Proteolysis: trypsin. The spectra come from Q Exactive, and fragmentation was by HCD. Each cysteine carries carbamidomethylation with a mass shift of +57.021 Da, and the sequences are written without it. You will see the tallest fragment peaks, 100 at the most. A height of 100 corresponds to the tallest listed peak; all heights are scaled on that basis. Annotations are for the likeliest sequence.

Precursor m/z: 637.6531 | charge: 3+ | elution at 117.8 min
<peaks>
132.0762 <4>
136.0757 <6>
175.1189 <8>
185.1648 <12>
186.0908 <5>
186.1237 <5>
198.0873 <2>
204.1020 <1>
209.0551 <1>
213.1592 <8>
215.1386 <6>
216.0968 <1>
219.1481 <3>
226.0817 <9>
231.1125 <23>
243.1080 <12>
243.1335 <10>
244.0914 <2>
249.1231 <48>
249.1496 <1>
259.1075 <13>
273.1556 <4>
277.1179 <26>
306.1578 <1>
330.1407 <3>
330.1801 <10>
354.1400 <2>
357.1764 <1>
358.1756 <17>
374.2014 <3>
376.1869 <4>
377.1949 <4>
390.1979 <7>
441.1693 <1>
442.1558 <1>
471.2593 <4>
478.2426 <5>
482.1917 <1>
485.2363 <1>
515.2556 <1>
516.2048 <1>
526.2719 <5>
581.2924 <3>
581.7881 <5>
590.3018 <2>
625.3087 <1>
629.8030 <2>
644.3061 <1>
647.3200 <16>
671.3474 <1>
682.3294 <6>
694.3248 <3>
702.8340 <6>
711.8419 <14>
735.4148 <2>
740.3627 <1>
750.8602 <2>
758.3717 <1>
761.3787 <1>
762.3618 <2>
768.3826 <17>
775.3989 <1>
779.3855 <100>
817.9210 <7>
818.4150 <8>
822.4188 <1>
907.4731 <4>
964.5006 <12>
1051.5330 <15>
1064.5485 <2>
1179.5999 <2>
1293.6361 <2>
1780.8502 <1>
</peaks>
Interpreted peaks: y1 175.1189; y2 306.1578; y3 377.1949; y4 478.2426; y5 625.3087; y6 682.3294; y7 779.3855; y7++ 390.1979; y8 907.4731; y9 964.5006; y10 1051.5330; y10++ 526.2719; y11 1179.5999; y11++ 590.3018; y12 1293.6361; y12++ 647.3200; y13++ 711.8419; y14++ 768.3826; y15++ 817.9210; b2 277.1179; b3 376.1869; y4-NH3++ 231.1125; y7-H2O 761.3787; y7-NH3 762.3618; y11-H2O++ 581.2924; y11-NH3++ 581.7881; y13-H2O++ 702.8340; b2-H2O 259.1075; b3-H2O 358.1756; b4-H2O 471.2593; a2 249.1231; VL-CO internal 185.1648; GK internal 186.1237; QS-H2O internal 198.0873; VL internal 213.1592; LE-CO internal 215.1386; QS internal 216.0968; EN-H2O internal 226.0817; NQ internal 243.1080; LE internal 243.1335; EN internal 244.0914; SGK internal 273.1556; NQS internal 330.1407; LEN internal 357.1764; LENQ internal 485.2363
Candidates: {"EFVLENQSGKPGFTAMR": "99%"}
Modifications: none
Chemical formula: C84H131N23O26S
Monoisotopic mass: 1909.9356 Da
Share of listed intensity explained: 87%
Bonds covered: 15 of 16
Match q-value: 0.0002
Order taken from the database: E1-F2